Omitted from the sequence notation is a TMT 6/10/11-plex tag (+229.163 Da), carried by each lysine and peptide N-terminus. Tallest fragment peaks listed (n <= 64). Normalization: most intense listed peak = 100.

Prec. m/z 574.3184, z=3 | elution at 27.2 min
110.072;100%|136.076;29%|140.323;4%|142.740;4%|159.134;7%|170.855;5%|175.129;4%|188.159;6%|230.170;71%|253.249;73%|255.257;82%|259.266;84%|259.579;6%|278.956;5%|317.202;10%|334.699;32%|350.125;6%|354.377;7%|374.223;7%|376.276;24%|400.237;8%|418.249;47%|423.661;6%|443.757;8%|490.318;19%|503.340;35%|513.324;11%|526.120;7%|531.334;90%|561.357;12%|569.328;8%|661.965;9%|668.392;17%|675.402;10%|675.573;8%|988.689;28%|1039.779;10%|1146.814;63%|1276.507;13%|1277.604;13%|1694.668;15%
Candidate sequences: {"STIHYNTNANK": "99%"}
Elemental formula: C69[13C]8H123N19[15N]2O23 | Monoisotopic mass: 1719.9310 Da | Mass error: +1.4 ppm | Bonds covered: 8 of 10 | Observed mass: 1719.933 Da | Specificity: one end was not made by the enzyme | Order taken from the database: Y5-T7
Ions assigned: 110.07 = immonium H, 136.08 = immonium Y, 230.17 = tag ion, 317.20 = b(1), 334.70 = b(4)^2, 376.28 = y(1), 400.24 = b(2)-H2O, 418.25 = b(2), 490.32 = y(2), 503.34 = a(3), 513.32 = b(3)-H2O, 531.33 = b(3), 561.36 = y(3), 668.39 = b(4), 675.40 = y(4)

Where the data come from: The specimen is from Lathyrus oleraceus subsp. oleraceus. The sample: material: seed protein isolate. Protease for the digest: trypsin. Spectra were acquired on Q Exactive.